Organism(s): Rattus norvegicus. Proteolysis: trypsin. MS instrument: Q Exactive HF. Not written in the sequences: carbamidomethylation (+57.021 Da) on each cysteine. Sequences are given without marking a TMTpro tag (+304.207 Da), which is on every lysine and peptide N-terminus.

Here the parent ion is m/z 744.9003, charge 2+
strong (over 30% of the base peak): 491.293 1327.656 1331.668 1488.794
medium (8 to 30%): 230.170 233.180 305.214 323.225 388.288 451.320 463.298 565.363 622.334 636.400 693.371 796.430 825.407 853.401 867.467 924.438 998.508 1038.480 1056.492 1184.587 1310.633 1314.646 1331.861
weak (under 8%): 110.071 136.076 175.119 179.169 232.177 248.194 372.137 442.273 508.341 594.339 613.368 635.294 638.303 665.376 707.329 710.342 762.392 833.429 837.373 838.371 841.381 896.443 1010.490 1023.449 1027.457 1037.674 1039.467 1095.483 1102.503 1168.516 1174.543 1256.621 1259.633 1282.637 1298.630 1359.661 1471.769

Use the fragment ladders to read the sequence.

Precursor m/z 744.9003, charge 2+, neutral mass 1487.786 Da.

y ions, from the C-terminus, starting at water plus a proton (19.018):
y1 451.320: +432.302 = K(+304.21)
y2 565.363: +114.043 = N
y3 636.400: +71.037 = A
y4 796.430: +160.030 = C(+57.02)
y5 867.467: +71.037 = A
y6 998.508: +131.041 = M
Subtract the last y ion from the whole peptide (MH+): 490.29 = W with the terminal +304.21

With a proton (1.007) as the starting point, the b ladder from the N-terminus reads:
b1 491.293: +490.286 = W with the terminal +304.21
b2 622.334: +131.041 = M
b3 693.371: +71.037 = A
b4 853.401: +160.030 = C(+57.02)
b5 924.438: +71.037 = A
b6 1038.480: +114.042 = N
Difference between MH+ less water and the last b ion: 432.30 = K(+304.21)

Spectrum assigned to WMACANK (calc. 1487.787 Da).

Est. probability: 99%
Fragment annotation: 305.21: whole tag | 451.32: y1+ | 463.30: a1+ | 491.29: b1+ | 565.36: y2+ | 594.34: a2+ | 622.33: b2+ | 636.40: y3+ | 665.38: a3+ | 693.37: b3+ | 796.43: y4+ | 825.41: a4+ | 853.40: b4+ | 867.47: y5+ | 896.44: a5+ | 924.44: b5+ | 998.51: y6+ | 1010.49: a6+ | 1038.48: b6+ | 1488.79: precursor+